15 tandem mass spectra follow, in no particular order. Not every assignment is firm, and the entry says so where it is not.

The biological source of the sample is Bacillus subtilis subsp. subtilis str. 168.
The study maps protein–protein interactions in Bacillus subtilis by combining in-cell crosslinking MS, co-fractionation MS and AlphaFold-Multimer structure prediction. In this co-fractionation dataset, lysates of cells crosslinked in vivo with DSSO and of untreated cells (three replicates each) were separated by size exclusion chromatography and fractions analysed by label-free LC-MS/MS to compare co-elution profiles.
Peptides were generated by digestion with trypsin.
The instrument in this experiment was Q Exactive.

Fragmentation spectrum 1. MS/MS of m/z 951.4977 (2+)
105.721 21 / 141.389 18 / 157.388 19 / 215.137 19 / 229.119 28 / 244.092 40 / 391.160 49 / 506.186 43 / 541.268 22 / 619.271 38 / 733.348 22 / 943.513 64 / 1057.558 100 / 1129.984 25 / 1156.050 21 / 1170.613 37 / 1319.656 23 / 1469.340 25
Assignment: no confident match

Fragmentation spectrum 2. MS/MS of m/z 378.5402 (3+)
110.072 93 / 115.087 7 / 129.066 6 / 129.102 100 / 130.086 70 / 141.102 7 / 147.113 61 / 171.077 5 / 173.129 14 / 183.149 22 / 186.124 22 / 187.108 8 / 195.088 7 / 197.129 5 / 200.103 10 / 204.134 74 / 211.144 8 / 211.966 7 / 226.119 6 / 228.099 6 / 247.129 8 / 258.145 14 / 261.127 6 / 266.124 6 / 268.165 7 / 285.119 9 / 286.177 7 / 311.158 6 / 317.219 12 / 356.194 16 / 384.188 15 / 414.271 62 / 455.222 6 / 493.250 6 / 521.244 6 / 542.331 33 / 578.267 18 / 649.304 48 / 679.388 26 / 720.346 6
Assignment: AGT[-18.0106]SGVHGAPLGK
ID confidence: 0.55
Alternatives: AGTS[-18.0106]GVHGAPLGK - 0.30
Protein: Transketolase (tkt, P45694)
Protein's organism: Bacillus subtilis
Labelled peaks for the leading candidate: 147.11 is y1, 204.13 is y2, 317.22 is y3, 414.27 is y4, 542.33 is y6, 679.39 is y7, 129.07 is b2, 455.22 is b6, 649.30 is b8, 720.35 is b9, 129.10 is y1-18, 130.09 is y1-17, 186.12 is y2-18, 187.11 is y2-17, 171.08 is internal T[-18.0106]S, 183.15 is internal PL-28, 195.09 is internal HG, 211.14 is internal PL, 226.12 is internal GAP, 228.10 is internal GT[-18.0106]S, 266.12 is internal HGA, 268.17 is internal PLG, 285.12 is internal GT[-18.0106]SG, 110.07 is imm(H)

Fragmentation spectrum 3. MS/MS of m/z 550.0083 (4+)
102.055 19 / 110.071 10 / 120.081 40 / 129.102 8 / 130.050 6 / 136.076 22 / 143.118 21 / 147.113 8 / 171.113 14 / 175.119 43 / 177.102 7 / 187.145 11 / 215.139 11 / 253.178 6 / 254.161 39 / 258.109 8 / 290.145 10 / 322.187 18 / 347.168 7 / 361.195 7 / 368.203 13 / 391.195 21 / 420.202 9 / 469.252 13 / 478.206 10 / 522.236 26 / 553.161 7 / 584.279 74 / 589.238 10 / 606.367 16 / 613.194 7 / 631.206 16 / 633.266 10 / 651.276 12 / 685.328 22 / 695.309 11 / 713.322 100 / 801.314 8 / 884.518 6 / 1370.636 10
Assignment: RPNTDELGLEQVGIEMTDR with an aluminium ion in place of three protons (+23.958 Da); the site is not settled
ID confidence: 0.90
Protein: Dihydrolipoyl dehydrogenase (pdhD, P21880)
Protein's organism: Bacillus subtilis
Labelled peaks: 175.12 is y1, 290.15 is y2, 391.20 is y3, 522.24 is y4, 254.16 is b2, 368.20 is b3, 469.25 is b4, 584.28 is b5, 713.32 is b6, 695.31 is b6-18, 685.33 is a6, 143.12 is internal LG-28, 171.11 is internal LG, 258.11 is internal EQ, 102.06 is imm(E)

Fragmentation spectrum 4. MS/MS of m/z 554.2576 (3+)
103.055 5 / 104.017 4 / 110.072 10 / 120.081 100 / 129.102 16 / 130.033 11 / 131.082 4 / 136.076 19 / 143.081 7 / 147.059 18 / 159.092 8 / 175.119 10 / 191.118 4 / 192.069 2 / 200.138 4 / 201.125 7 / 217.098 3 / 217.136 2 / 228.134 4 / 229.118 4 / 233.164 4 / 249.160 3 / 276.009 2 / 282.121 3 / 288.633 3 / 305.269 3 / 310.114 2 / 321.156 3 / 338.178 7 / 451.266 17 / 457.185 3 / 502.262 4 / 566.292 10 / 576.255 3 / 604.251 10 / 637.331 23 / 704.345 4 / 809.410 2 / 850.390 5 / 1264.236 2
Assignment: N[+0.9840]GHFFVFC[+71.0371]ADLYR
ID confidence: 0.90
Protein: FMN reductase (NADPH) (nfrA1, P39605)
Protein's organism: Bacillus subtilis
Labelled peaks: 175.12 is y1, 338.18 is y2, 451.27 is y3, 566.29 is y4, 637.33 is y5, 310.11 is b3, 457.19 is b4, 604.25 is b5, 850.39 is b7, 321.16 is y2-17, 282.12 is a3, 576.26 is a5, 201.13 is internal DL-28, 229.12 is internal DL, 110.07 is imm(H), 120.08 is imm(F), 136.08 is imm(Y)

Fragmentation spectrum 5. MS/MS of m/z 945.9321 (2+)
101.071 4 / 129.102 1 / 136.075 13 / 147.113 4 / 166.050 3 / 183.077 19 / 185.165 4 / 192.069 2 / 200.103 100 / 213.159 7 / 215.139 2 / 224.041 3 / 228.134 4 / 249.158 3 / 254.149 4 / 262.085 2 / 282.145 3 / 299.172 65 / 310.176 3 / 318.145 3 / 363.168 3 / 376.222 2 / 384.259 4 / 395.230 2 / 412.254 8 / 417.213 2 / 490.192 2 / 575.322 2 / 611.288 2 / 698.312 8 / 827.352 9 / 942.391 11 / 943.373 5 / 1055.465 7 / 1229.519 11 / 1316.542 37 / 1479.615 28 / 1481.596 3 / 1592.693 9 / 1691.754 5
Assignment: AQVLYSC[+71.0371]IDESN[-17.0265]GFYK
ID confidence: 0.40
Labelled peaks: 147.11 is y1, 310.18 is y2, 611.29 is y5, 698.31 is y6, 827.35 is y7, 942.39 is y8, 1055.47 is y9, 1229.52 is y10, 1316.54 is y11, 1479.62 is y12, 1592.69 is y13, 1691.75 is y14, 200.10 is b2, 299.17 is b3, 412.25 is b4, 575.32 is b5, 129.10 is y1-18, 183.08 is b2-17, 282.15 is b3-17, 395.23 is b4-17, 384.26 is a4, 185.17 is internal VL-28, 213.16 is internal VL, 228.13 is internal QV, 262.09 is internal SC[+71.0371], 376.22 is internal VLY, 101.07 is imm(Q), 136.08 is imm(Y)

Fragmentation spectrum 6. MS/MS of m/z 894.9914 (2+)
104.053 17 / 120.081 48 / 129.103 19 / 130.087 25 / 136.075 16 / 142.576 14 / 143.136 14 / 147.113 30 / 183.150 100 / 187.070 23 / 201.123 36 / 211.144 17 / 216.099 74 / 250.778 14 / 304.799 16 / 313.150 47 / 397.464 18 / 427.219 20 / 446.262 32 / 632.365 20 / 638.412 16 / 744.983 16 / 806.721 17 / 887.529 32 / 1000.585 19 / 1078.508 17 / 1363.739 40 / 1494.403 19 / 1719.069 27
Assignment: not identified

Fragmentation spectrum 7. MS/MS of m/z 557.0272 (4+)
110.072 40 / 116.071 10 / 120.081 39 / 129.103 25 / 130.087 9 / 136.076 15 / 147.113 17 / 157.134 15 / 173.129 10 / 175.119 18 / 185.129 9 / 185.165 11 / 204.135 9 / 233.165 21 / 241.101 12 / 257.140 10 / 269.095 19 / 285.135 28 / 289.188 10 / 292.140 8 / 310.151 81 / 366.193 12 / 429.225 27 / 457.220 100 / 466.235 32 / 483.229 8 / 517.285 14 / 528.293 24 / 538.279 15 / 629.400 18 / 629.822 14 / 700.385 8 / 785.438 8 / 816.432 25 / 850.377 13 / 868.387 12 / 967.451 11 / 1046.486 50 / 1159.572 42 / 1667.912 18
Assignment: KYVC[+71.0371]DTSVVLN[+0.9840]DALDEGRR
ID confidence: 0.90
Protein: Adenylosuccinate synthetase (purA, P29726)
Protein's organism: Bacillus subtilis
Labelled peaks: 175.12 is y1, 130.09 is y3^3, 517.29 is y4, 816.43 is y7, 466.24 is y8^2, 1046.49 is y9, 1159.57 is y10, 629.82 is y11^2, 868.39 is b7, 967.45 is b8, 850.38 is b7-18, 157.13 is internal AL-28, 185.13 is internal AL, 136.08 is imm(Y)

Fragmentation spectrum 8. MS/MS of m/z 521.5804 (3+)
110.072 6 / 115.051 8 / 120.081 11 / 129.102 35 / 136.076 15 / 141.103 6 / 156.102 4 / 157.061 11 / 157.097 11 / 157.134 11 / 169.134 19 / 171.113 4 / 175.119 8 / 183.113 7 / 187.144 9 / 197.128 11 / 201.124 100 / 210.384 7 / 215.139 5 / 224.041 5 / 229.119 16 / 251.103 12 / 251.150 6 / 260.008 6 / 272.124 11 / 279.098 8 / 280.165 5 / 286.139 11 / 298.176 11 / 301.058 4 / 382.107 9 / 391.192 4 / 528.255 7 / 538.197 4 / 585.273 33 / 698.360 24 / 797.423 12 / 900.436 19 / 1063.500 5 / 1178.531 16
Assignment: DLGVDYCVIGHSER
ID confidence: 0.90
Protein: Triosephosphate isomerase (tpiA, P27876)
Protein's organism: Bacillus subtilis
Labelled peaks: 175.12 is y1, 391.19 is y3, 528.26 is y4, 585.27 is y5, 698.36 is y6, 797.42 is y7, 900.44 is y8, 1063.50 is y9, 1178.53 is y10, 229.12 is b2, 286.14 is b3, 201.12 is a2, 129.10 is internal GV-28, 157.10 is internal GV, 171.11 is internal LG, 251.10 is internal DY-28, 272.12 is internal GVD, 279.10 is internal DY, 382.11 is internal DYC, 110.07 is imm(H), 136.08 is imm(Y)

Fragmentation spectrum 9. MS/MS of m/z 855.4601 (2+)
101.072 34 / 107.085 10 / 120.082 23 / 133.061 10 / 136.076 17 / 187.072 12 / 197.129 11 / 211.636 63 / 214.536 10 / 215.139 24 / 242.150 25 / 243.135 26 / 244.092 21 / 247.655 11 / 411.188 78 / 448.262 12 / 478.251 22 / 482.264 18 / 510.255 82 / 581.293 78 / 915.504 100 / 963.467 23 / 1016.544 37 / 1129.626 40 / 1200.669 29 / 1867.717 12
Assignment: ELAD[-18.0106]VALTPEGLAGMIK
ID confidence: 0.35
Labelled peaks: 448.26 is y4, 915.50 is y9, 1016.54 is y10, 1129.63 is y11, 1200.67 is y12, 243.14 is b2, 411.19 is b4, 510.26 is b5, 581.29 is b6, 215.14 is a2, 482.26 is a5, 187.07 is internal EG, 242.15 is internal GLA

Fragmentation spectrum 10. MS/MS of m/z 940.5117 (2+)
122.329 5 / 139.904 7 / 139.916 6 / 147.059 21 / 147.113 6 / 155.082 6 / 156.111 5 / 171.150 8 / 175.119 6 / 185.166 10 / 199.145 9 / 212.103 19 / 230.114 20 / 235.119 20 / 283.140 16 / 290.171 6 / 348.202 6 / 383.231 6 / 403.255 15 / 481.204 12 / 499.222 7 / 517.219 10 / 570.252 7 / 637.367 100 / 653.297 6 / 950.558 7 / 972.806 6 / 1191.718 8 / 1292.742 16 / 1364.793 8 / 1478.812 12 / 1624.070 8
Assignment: AGTATDATIQSLLPHLE[+14.0157]K
ID confidence: 0.90
Protein: 6-phosphogluconate dehydrogenase, NADP(+)-dependent, decarboxylating (gndA, P80859)
Protein's organism: Bacillus subtilis
Labelled peaks: 147.11 is y1, 290.17 is y2, 403.26 is y3, 637.37 is y5, 950.56 is y8, 1191.72 is y10, 1292.74 is y11, 1478.81 is y13, 230.11 is b3, 517.22 is b6, 212.10 is b3-18, 283.14 is b4-18, 499.22 is b6-18, 570.25 is b7-18, 235.12 is internal PH, 348.20 is internal LPH

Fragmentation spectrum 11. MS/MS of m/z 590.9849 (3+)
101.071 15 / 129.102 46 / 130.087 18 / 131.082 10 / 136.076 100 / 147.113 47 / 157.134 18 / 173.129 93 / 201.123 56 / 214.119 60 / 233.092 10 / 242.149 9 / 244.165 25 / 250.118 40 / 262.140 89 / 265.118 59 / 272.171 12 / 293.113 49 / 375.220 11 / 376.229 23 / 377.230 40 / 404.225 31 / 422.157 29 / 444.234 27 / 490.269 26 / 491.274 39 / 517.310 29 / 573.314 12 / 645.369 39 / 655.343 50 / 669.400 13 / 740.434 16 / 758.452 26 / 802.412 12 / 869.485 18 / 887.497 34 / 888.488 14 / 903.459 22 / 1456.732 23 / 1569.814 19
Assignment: TVLPGQDYKLPPAQDK with an M+1 precursor
ID confidence: 0.75
Labelled peaks: 147.11 is y1, 262.14 is y2, 655.34 is y6, 1456.73 is y13, 1569.81 is y14, 201.12 is b2, 129.10 is y1-18, 130.09 is y1-17, 173.13 is a2, 101.07 is imm(Q), 136.08 is imm(Y)

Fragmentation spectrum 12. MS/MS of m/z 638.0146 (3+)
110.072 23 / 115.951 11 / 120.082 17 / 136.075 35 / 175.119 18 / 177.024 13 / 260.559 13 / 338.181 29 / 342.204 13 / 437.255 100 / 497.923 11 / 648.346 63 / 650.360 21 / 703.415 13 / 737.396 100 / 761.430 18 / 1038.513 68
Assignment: unidentified

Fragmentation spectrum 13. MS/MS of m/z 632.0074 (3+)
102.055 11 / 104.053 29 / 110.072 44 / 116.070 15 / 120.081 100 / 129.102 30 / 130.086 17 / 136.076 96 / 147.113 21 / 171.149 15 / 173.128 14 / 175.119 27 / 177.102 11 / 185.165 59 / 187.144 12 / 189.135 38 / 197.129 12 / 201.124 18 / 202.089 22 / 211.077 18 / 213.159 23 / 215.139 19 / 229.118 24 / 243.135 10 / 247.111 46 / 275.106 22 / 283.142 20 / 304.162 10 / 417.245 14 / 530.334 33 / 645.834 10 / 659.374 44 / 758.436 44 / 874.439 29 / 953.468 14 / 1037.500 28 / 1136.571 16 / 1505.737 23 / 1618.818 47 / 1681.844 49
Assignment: VLFDRNEYVVELID[+14.0157]R
ID confidence: 0.65
Alternatives: VLFDRNEYVVELIDR[+14.0157] - 0.25
Protein: Uncharacterized protein YgxA (ygxA, Q04385)
Protein's organism: Bacillus subtilis
Labelled peaks for the leading candidate: 175.12 is y1, 304.16 is y2, 417.25 is y3, 530.33 is y4, 659.37 is y5, 758.44 is y6, 1681.84 is y13, 213.16 is b2, 874.44 is b7, 1037.50 is b8, 1136.57 is b9, 185.17 is a2, 201.12 is internal VE-28, 215.14 is internal EL-28, 229.12 is internal VE, 243.14 is internal EL, 102.06 is imm(E), 120.08 is imm(F), 136.08 is imm(Y)

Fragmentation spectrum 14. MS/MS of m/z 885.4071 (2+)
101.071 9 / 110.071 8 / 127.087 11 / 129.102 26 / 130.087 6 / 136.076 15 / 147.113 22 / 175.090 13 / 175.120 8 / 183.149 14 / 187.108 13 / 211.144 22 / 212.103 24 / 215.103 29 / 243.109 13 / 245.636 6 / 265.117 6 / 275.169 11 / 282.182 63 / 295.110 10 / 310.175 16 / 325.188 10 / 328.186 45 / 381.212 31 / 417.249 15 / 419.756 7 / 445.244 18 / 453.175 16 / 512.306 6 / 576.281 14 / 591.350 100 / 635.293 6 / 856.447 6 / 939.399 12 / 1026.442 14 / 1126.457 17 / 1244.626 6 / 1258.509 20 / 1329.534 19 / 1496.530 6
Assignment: DVILAMTSSTDSQMN[+0.9840]R
ID confidence: 0.25
Alternatives: DVILAMTSSTDSQ[+0.9840]MNR - 0.15
Labelled peaks for the leading candidate: 175.12 is y1, 939.40 is y8, 1258.51 is y11, 1329.53 is y12, 215.10 is b2, 328.19 is b3, 512.31 is b5, 310.18 is b3-18, 187.11 is a2, 101.07 is imm(Q)

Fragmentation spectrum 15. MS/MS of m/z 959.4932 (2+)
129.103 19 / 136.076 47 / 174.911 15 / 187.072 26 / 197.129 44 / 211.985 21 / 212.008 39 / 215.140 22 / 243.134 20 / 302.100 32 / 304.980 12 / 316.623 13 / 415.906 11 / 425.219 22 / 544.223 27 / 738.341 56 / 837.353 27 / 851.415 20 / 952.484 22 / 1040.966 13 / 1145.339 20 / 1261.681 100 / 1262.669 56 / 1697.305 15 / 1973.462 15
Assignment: ELDGELPVLTLPTDYSR
ID confidence: 0.90
Protein: Surfactin synthase subunit 1 (srfAA, P27206)
Protein's organism: Bacillus subtilis
Labelled peaks: 425.22 is y3, 738.34 is y6, 851.42 is y7, 952.48 is y8, 1261.68 is y11, 243.13 is b2, 544.22 is b5, 215.14 is a2, 187.07 is internal GE, 197.13 is internal PV, 302.10 is internal DGE, 136.08 is imm(Y)